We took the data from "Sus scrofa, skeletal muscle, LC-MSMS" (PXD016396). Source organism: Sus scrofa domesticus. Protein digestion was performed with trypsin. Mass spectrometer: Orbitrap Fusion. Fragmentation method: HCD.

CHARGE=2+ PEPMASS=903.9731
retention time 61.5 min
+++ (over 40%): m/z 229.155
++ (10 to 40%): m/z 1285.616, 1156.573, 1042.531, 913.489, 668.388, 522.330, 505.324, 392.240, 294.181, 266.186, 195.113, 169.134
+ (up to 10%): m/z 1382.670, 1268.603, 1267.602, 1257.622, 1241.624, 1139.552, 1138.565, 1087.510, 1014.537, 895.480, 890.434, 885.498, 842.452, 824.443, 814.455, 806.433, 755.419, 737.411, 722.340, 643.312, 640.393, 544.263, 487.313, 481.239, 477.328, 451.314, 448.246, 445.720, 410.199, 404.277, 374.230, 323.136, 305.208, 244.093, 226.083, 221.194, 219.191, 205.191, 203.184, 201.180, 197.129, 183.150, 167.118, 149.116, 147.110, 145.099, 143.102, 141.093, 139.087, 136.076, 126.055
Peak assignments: 229.16: y2 | 294.18: internal-PPV | 1285.62: b9 | 522.33: y5 | 668.39: b3 | 1042.53: b7 | 1156.57: b8 | 505.32: b2 | 392.24: b1 | 169.13: internal-PV-CO | 913.49: b6 | 195.11: internal-PP | 755.42: b4 | 842.45: b5 | 824.44: b5-H2O | 1257.62: a9 | 640.39: a3 | 244.09: internal-EN | 895.48: b6-H2O | 487.31: b2-H2O | 477.33: a2 | 737.41: b4-H2O | 226.08: internal-EN-H2O | 1268.60: b9-H2O iso1 | 167.12: internal-PP-CO | 1267.60: b9-H2O | 1014.54: a7 | 885.50: a6 | 136.08: immonium Y | 1139.55: y11 | 197.13: internal-PV | 1382.67: b10 | 1138.57: b8-H2O | 814.46: a5
Assignment: [iTRAQ8plex]-SLYSSAENEPPVPL
Estimated probability: 0.99
Runners-up: none
Chemical formula: C74[13C]7H127N18[15N]O27
Monoisotopic mass: 1805.9354 Da
Intensity explained: 77%
Peptide ends: one end was not made by the enzyme
Order taken from the database: P11-V12, P13-L14